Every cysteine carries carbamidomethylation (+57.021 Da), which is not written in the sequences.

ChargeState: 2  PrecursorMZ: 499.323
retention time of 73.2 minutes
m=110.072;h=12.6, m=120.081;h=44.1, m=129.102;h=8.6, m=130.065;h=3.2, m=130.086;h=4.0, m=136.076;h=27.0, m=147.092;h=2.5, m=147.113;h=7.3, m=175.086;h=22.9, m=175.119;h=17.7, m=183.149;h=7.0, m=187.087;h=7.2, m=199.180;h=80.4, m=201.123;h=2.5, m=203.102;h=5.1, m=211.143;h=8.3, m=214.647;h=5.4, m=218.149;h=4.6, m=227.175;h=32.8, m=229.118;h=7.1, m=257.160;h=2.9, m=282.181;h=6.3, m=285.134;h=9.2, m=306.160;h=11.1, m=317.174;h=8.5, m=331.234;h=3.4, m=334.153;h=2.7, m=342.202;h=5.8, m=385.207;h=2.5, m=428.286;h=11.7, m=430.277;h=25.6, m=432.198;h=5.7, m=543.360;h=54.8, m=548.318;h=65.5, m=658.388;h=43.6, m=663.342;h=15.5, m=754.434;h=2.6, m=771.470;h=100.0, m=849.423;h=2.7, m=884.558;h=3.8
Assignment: LIIDLGVVR (99%)
Monoisotopic mass: 996.6332 Da; Matched intensity: 55%; Bonds covered: 6 of 8; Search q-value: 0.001; Protein: RE18634p (Nrx, Q6NN26); Species: Drosophila melanogaster; Order taken from the database: G6-V8
Explained peaks:
175.119: y1
199.180: a2
201.123: internal ID-CO
227.175: b2
229.118: internal ID
257.160: y2-NH3
342.202: internal IID
385.207: internal DLGV
430.277: y4
543.360: y5
658.388: y6
771.470: y7
884.558: y8

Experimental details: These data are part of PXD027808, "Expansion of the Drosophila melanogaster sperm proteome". This one is from Drosophila melanogaster. Recorded for this sample: strain: w1118; material: sperm from seminal vesicles; time: 7 days old; medium: cornmeal medium. Digestion was done with trypsin. The peptides were measured on Q Exactive.